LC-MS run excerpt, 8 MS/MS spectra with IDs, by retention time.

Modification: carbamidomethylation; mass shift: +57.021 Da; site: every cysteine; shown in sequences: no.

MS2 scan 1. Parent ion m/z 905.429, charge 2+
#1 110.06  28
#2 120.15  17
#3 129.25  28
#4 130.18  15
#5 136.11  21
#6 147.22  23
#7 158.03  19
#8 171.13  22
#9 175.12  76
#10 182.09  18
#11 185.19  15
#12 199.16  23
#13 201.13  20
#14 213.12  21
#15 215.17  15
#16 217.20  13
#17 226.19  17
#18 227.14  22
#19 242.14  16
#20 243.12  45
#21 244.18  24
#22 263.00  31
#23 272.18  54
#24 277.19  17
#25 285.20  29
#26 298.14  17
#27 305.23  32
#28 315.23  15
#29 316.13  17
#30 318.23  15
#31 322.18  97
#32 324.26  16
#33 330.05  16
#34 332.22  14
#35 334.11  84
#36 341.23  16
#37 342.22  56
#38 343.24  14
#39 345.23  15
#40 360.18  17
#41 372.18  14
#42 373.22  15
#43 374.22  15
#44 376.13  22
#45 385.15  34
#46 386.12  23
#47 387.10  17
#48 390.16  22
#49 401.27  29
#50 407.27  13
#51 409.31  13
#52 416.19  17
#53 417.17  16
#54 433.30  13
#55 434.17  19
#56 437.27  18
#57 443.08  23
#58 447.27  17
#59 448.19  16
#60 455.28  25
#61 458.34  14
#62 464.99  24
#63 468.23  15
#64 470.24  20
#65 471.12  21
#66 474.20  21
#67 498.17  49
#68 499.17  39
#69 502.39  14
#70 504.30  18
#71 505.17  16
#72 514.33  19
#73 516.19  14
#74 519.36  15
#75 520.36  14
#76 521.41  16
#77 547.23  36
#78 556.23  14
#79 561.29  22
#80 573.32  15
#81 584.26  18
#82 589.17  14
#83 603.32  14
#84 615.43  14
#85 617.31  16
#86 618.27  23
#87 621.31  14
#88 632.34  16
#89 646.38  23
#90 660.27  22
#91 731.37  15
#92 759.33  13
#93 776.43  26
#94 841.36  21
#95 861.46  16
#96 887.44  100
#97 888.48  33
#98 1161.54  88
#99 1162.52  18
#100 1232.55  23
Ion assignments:
mz,ion
136.11,immonium Y
175.12,y1
263.00,b2
272.18,y2
316.13,b3-18
334.11,b3
401.27,y3
447.27,b4-18
464.99,b4
504.30,y8(2+)
514.33,y4
615.43,y5
621.31,a6
1161.54,y10
1162.52,y10+i
1232.55,y11
Assignment: DM[Oxidation]AMLAPGYTQTLEPR - fairly confident
Intensity explained: 23%
Bonds covered: 11 of 15
Order not fixed by the main ion series: D1-M2, P7-G8, Y9-Q11

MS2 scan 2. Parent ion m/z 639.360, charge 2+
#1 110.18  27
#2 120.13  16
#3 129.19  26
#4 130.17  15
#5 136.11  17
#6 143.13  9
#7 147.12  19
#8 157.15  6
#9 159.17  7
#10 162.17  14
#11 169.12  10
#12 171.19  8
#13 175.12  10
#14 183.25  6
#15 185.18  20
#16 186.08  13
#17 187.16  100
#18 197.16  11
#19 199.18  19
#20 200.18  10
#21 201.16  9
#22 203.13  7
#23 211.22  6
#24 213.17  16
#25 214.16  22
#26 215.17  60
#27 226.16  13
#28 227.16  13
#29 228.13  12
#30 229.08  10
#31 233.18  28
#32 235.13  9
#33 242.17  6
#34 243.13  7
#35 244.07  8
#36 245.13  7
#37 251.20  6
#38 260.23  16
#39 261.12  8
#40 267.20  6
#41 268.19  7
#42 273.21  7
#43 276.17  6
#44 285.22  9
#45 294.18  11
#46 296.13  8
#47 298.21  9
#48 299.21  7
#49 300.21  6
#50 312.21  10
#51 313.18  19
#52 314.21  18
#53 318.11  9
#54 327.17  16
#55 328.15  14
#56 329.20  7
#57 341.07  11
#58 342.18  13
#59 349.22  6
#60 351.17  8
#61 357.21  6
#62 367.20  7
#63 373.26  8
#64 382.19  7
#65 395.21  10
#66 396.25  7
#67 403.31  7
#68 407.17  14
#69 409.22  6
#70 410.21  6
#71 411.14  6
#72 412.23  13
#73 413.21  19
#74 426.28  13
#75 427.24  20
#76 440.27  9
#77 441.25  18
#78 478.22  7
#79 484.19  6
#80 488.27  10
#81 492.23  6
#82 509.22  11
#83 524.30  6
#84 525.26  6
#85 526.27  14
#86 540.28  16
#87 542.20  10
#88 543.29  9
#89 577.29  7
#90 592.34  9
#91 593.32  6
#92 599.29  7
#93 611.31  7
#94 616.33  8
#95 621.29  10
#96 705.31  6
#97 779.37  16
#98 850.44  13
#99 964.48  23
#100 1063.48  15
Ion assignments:
mz,ion
129.19,y1-18
136.11,immonium Y
147.12,y1
187.16,a2
197.16,b2-18
215.17,b2
242.17,y2-18
243.13,y2-17
260.23,y2
296.13,b3-18
314.21,b3
373.26,y3
488.27,y4
599.29,y5-17
616.33,y5
779.37,y6
850.44,y7
964.48,y8
1063.48,y9
Assignment: TLVNAYQDILK - confident
Intensity explained: 31%
Bonds covered: 9 of 10
Order not fixed by the main ion series: T1-L2

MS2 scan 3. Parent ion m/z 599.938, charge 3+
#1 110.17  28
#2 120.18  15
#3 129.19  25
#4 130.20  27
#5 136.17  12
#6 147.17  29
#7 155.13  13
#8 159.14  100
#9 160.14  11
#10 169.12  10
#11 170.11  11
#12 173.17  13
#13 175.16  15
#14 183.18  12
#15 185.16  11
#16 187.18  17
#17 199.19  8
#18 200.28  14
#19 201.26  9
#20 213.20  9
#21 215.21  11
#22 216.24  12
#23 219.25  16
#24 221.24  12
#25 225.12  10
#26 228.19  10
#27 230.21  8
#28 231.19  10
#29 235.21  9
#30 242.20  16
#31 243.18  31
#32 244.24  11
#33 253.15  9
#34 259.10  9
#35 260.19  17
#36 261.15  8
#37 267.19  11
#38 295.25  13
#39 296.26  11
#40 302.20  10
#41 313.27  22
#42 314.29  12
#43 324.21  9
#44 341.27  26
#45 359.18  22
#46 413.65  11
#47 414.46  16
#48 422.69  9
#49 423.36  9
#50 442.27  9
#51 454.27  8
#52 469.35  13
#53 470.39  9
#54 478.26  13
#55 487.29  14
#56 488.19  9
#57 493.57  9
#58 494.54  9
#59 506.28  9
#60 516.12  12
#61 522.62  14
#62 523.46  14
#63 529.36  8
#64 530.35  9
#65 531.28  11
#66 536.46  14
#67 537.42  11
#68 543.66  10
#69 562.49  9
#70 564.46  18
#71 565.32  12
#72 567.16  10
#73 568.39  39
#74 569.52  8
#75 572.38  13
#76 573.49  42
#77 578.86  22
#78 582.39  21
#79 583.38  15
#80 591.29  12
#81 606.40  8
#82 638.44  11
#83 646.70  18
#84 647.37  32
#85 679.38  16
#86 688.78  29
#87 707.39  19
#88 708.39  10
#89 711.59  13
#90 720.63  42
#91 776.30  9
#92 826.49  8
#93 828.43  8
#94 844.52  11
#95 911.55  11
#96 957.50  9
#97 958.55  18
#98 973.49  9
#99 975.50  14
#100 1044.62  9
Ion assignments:
mz,ion
110.17,immonium H
120.18,immonium F
147.17,y1
159.14,immonium W
173.17,b2
243.18,y2-17
260.19,y2
359.18,b3
422.69,y7(2+)
478.26,y4
487.29,y8(2+)
506.28,b4
573.49,y10(2+)
606.40,y5
707.39,y6
708.39,y6+i
720.63,y12(2+)
844.52,y7
973.49,y8
1044.62,y9
Assignment: DGWM[Oxidation]FTAEHTQSMLK - confident
Intensity explained: 30%
Bonds covered: 12 of 14
Order not fixed by the main ion series: D1-G2, S12-M13

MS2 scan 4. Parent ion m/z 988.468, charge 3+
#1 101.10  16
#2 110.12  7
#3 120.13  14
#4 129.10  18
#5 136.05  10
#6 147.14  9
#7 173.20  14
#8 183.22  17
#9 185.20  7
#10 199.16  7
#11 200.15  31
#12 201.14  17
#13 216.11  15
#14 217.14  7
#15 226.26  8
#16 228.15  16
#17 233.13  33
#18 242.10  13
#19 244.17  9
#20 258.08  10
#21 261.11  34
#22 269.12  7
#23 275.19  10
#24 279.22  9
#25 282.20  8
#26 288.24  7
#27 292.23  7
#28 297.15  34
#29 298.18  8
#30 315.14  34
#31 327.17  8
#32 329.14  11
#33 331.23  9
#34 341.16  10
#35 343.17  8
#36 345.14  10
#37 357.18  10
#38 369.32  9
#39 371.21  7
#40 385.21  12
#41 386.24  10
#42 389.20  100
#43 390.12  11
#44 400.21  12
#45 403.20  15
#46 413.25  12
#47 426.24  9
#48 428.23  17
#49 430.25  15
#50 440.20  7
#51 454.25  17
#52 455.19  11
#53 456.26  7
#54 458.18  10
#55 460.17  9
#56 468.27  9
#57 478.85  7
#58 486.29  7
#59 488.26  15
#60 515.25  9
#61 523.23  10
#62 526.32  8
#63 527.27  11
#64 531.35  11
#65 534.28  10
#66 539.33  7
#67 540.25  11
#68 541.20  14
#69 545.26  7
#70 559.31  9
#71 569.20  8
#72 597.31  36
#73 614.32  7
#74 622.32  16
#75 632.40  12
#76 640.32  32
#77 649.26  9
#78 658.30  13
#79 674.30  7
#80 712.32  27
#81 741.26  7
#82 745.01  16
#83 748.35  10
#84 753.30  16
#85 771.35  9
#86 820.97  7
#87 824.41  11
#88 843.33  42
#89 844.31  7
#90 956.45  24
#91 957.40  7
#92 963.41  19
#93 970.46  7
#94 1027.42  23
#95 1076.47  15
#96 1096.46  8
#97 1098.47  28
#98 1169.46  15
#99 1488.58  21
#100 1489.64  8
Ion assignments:
mz,ion
110.12,immonium H
129.10,y1-18
136.05,immonium Y
147.14,y1
173.20,a2
258.08,y2-17 or b5(2+)
275.19,y2
297.15,b3-18
315.14,b3
385.21,y3-18
400.21,a4
403.20,y3
428.23,b4
478.85,y8(2+)
515.25,b5
523.23,y4-17
540.25,y4
597.31,y5
712.32,y6
820.97,y15(2+)
843.33,y7
844.31,y7+i
956.45,y8
957.40,y8+i
1027.42,y9
1096.46,y19(2+)
1098.47,y10
1169.46,y11
Assignment: VTNLSEQYQEMKDDLAAALMDGHQQK - confident
Intensity explained: 33%
Bonds covered: 16 of 25
Order not fixed by the main ion series: V1-N3, E6-Q7, Y8-M11, K12-L15

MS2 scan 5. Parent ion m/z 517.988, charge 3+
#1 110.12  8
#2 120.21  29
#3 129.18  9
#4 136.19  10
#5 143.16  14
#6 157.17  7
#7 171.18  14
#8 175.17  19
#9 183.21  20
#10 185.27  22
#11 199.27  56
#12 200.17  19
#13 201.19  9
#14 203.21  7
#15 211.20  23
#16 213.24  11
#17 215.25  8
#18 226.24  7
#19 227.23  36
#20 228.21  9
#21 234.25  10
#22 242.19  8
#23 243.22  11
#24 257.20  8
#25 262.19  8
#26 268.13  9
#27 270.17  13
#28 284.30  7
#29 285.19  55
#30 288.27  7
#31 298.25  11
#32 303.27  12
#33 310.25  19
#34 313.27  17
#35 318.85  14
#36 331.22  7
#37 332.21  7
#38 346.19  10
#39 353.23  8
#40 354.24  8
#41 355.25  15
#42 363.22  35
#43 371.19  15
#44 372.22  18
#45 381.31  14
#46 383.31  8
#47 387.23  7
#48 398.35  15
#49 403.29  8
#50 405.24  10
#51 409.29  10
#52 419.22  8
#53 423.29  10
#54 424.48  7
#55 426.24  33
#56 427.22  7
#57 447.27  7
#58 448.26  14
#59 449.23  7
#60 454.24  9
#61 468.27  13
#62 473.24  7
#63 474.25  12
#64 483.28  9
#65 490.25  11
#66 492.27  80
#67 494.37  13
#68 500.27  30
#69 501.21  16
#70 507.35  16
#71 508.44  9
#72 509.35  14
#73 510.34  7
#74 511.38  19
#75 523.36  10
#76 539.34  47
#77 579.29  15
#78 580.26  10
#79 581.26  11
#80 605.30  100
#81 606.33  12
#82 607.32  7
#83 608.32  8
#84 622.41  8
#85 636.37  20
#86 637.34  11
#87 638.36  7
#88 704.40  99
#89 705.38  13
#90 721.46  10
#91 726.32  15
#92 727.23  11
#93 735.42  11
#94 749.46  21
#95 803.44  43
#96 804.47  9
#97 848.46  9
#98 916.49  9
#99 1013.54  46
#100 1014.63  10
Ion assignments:
mz,ion
157.17,y1-18
175.17,y1
199.27,a2
227.23,b2
262.19,y2
298.25,b3
303.27,y5(2+)
318.85,b7(2+)
346.19,y3-17
363.22,y3
426.24,b5
427.22,b5+i
474.25,b10(2+) or y4-18
492.27,y4
507.35,y9(2+)
511.38,a6
539.34,b6
605.30,y5
606.33,y5+i
636.37,b7
637.34,b7+i
704.40,y6
705.38,y6+i
749.46,b8
803.44,y7
804.47,y7+i
848.46,b9
916.49,y8
1013.54,y9
1014.63,y9+i
Assignment: LLAAGIPLVVIETSR - confident
Intensity explained: 49%
Bonds covered: 12 of 14
Order not fixed by the main ion series: A4-G5

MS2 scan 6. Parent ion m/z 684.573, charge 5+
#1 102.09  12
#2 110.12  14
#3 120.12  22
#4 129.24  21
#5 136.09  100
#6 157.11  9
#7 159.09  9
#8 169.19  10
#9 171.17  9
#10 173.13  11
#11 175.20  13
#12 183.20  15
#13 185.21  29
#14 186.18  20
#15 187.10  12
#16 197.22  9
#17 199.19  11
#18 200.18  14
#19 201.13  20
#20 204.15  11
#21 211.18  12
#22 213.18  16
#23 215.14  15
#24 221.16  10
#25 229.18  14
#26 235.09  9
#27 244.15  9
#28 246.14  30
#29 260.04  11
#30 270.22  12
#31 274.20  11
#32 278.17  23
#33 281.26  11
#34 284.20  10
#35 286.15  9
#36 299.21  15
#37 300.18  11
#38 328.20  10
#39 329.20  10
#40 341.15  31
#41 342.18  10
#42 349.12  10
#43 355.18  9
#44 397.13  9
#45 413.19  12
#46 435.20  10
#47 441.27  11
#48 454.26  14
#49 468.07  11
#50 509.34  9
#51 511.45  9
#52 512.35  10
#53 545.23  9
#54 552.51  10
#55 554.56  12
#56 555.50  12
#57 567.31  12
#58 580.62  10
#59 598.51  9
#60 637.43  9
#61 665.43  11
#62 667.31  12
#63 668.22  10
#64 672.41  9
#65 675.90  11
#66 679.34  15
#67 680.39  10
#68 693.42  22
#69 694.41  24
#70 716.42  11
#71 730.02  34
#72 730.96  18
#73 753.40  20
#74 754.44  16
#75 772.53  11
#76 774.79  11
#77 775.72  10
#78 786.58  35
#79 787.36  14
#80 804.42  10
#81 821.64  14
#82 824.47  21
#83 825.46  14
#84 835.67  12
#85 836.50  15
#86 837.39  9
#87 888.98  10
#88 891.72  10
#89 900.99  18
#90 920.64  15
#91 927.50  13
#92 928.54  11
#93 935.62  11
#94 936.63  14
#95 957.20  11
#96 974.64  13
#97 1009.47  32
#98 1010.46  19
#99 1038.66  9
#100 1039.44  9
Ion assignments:
mz,ion
110.12,immonium H
136.09,immonium Y
204.15,y2
299.21,b3
341.15,y3
454.26,y4
509.34,b5
567.31,y5
679.34,b7 or y6-17
694.41,b13(2+)
730.02,b14(2+)
753.40,y7
786.58,b15(2+)
824.47,y8
825.46,y8+i
1009.47,y10
1010.46,y10+i
Assignment: GKLPIIGICLGHQAIVEAYGGYVGQAGEILHGK - confident
Intensity explained: 29%
Bonds covered: 12 of 32
Order not fixed by the main ion series: G1-L3, P4-I5, I6-Q13, V16-V23, G24-Q25, G27-E28, G32-K33

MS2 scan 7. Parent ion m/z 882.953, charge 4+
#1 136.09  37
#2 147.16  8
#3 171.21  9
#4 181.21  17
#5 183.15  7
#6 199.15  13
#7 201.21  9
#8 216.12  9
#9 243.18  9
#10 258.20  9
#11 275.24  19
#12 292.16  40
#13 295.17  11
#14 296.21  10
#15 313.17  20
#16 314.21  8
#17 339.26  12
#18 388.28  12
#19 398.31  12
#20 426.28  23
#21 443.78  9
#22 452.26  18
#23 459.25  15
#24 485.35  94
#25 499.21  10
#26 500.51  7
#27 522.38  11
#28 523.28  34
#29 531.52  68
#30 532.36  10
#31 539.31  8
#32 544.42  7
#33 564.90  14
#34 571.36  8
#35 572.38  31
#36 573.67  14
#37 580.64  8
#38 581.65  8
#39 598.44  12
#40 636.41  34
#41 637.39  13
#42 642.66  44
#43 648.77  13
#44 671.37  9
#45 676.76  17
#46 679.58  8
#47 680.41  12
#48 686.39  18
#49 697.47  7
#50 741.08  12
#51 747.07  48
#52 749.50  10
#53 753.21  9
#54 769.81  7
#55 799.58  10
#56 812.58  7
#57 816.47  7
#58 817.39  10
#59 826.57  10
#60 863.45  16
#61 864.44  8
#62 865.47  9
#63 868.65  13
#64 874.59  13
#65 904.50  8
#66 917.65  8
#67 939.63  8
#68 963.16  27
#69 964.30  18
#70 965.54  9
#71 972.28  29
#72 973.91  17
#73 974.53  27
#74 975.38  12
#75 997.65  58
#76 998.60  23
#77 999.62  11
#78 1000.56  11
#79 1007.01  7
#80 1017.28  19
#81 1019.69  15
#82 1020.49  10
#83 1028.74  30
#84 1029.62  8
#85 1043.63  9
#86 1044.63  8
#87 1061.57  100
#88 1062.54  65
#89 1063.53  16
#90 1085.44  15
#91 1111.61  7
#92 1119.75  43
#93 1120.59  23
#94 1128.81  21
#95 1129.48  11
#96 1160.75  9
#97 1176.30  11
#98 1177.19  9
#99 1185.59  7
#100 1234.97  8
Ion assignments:
mz,ion
136.09,immonium Y
147.16,y1
183.15,y3(2+)
292.16,b2
452.26,y4
523.28,y5
531.52,y10(2+)
636.41,y6
637.39,y6+i
749.50,y7
863.45,y8
864.44,y8+i
972.28,b18(2+)
1019.69,b19-18(2+)
1028.74,b19(2+)
1043.63,y10-18
1061.57,y10
1062.54,y10+i
1119.75,b21-18(2+)
1128.81,b21(2+)
1160.75,y11
1176.30,b22-18(2+)
1234.97,b23(2+)
Assignment: YQNTTAEVQSHAHGLM[Oxidation]GTILSLVPTNIIASM[Oxidation]AK - confident
Intensity explained: 36%
Bonds covered: 13 of 32
Order not fixed by the main ion series: Y1-Q2, N3-T18, L20-S21, P24-T25, M31-A32

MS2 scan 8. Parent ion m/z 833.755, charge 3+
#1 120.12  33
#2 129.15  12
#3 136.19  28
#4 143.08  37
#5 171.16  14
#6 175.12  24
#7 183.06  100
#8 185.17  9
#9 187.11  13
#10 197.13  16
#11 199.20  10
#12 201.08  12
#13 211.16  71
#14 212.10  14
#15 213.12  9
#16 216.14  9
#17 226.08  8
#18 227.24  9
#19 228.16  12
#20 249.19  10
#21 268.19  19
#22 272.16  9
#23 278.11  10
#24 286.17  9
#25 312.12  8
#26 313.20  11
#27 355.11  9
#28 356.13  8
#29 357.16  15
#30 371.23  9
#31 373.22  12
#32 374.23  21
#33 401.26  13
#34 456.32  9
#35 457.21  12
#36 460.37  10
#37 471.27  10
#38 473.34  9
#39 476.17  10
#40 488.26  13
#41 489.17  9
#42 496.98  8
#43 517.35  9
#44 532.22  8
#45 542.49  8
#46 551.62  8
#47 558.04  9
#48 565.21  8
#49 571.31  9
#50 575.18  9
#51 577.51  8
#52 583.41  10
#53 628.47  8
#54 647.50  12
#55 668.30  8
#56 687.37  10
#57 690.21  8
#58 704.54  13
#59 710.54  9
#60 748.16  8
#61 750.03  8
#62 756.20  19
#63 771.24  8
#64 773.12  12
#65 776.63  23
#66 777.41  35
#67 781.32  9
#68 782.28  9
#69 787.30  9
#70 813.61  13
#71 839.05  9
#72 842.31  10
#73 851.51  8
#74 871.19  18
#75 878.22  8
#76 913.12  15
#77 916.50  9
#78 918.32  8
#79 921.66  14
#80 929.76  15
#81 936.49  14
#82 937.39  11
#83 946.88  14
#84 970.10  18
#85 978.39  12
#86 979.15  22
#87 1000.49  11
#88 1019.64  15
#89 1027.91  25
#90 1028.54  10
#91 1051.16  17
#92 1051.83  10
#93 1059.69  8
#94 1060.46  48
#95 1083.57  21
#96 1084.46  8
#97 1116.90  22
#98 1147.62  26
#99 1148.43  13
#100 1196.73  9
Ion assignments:
mz,ion
120.12,immonium F
136.19,immonium Y
143.08,a2
171.16,b2
175.12,y1
268.19,b3
401.26,y3
647.50,y5
704.54,y11(2+)
748.16,y12(2+)
771.24,y19-18(3+)
777.41,y19(3+)
813.61,y13(2+)
871.19,y14(2+)
921.66,y15(2+)
978.39,y16(2+)
1000.49,y8
1060.46,y17(2+)
1147.62,y9
1148.43,y9+i
Assignment: GLPLYNTDMSFIFSHEVM[Oxidation]LLR - confident
Intensity explained: 27%
Bonds covered: 14 of 20
Order not fixed by the main ion series: G1-L2, F11-I12, S14-E16, V17-M18

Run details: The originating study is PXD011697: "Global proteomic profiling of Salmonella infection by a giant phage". The biological material was derived from Salmonella phage SPN3US. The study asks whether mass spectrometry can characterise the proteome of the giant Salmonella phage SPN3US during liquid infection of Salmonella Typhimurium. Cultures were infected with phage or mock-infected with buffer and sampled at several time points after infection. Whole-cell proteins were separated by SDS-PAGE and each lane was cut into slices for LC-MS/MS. Recorded for this sample: material: cells; medium: M9CA medium with glucose. The digesting enzyme was trypsin. Mass spectrometer used: Orbitrap Fusion Lumos. Fragment masses are of low resolution, good to about 0.5 m/z.